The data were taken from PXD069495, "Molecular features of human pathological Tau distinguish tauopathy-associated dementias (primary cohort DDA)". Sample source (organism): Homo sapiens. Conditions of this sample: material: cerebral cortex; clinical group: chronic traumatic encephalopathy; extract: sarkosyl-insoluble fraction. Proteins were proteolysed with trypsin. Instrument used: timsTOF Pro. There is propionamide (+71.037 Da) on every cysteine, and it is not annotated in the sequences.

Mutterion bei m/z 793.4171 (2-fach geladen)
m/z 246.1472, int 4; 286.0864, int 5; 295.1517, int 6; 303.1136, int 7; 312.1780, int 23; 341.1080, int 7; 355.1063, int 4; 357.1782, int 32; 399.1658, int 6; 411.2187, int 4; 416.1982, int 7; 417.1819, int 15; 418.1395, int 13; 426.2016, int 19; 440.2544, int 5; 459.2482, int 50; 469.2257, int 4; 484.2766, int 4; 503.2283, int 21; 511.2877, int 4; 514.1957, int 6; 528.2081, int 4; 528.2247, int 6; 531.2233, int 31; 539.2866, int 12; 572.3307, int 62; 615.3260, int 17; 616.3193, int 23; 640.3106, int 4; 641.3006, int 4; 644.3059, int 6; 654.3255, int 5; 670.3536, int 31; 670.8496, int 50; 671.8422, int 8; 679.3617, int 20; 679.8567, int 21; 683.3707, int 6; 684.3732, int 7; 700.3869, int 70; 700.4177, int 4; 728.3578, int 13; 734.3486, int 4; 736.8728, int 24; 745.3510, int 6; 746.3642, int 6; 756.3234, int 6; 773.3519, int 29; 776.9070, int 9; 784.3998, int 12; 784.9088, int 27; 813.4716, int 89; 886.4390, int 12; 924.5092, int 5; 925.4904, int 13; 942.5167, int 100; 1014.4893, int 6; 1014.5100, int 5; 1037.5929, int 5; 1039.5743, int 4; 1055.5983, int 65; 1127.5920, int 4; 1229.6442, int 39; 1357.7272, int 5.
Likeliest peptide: LDQCLELQLFHR
Reliability: 99%
Modifications: only the fixed ones | Molecular formula: C70H112N20O20S | Monoisotopic mass: 1584.8082 Da | Precursor error: +7.2 ppm | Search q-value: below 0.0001 | Protein: Spectrin alpha chain, non-erythrocytic 1 (SPTAN1, Q13813) | Residues: 1441-1452 | Organism: Homo sapiens | Measured neutral mass: 1584.820 Da | Order taken from the database: H11-R12
Peak assignments:
295.1517  y2-17
303.1136  internal QC
312.1780  y2
357.1782  b3
416.1982  internal QCL
417.1819  internal CLE
418.1395  internal DQC
459.2482  y3
484.2766  internal LELQ
503.2283  a4
514.1957  b4-17
531.2233  b4
572.3307  y4
615.3260  y9^2
644.3059  b5
670.3536  y10-18^2
670.8496  y10-17^2
679.3617  y10^2
683.3707  y5-17
700.3869  y5
728.3578  y11-17^2
736.8728  y11^2
745.3510  a6
756.3234  b6-17
773.3519  b6
784.3998  p-18^2
784.9088  p-17^2
813.4716  y6
886.4390  b7
924.5092  y7-18
925.4904  y7-17
942.5167  y7
1014.4893  b8
1037.5929  y8-18
1055.5983  y8
1127.5920  b9
1229.6442  y9
1357.7272  y10